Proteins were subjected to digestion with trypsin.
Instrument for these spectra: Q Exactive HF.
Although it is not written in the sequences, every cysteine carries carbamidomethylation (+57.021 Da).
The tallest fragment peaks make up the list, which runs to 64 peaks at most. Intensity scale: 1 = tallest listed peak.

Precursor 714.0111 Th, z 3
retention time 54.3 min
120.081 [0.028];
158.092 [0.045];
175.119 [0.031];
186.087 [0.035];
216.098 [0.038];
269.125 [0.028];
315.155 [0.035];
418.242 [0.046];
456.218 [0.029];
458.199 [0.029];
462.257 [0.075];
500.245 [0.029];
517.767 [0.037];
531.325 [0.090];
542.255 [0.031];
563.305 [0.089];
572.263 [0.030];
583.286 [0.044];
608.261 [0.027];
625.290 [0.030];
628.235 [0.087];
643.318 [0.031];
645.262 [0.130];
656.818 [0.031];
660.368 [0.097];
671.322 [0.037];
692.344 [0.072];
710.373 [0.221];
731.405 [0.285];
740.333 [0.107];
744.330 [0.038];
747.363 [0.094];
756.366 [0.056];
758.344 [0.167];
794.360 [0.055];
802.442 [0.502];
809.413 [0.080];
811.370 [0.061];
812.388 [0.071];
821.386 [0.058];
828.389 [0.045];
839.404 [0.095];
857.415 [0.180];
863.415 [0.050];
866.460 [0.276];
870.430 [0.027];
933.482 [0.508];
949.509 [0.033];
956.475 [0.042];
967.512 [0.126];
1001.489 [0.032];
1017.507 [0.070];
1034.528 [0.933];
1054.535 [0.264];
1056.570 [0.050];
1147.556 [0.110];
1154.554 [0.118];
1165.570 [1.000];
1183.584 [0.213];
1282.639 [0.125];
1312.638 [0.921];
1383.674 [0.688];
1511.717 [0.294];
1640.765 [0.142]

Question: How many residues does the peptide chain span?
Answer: The peptide is 19 residues long.

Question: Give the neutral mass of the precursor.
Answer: The m/z less the proton mass (1.00728), all multiplied by 3, is 2139.011 Da.

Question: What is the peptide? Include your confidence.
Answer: NATNVEQAFMTMAAEIKDR (99%)

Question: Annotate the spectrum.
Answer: y1 = 175.119, y3 = 418.242, y4 = 531.325, y5 = 660.368, y6 = 731.405, y7 = 802.442, y8 = 933.482, y9 = 1034.528, y9++ = 517.767, y10 = 1165.570, y10++ = 583.286, y11 = 1312.638, y11++ = 656.818, y12 = 1383.674, y12++ = 692.344, y13++ = 756.366, y14 = 1640.765, y15++ = 870.430, b2 = 186.087, b5 = 500.245, b8 = 828.389, y9-NH3 = 1017.507, y10-H2O = 1147.556, y13-H2O++ = 747.363, b3-H2O = 269.125, a2 = 158.092, TN internal = 216.098, Imm-F = 120.081

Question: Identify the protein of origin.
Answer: Uncharacterized protein (PPAR00522_LOCUS4648, A0A7S0UPC8, Polytomella parva), residues 154 to 172.

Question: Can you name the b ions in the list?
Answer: b2, b5 and b8.

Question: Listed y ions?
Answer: y1, y3, y4, y5, y6, y7, y8, y9, y10, y11, y12, y13, y14 and y15.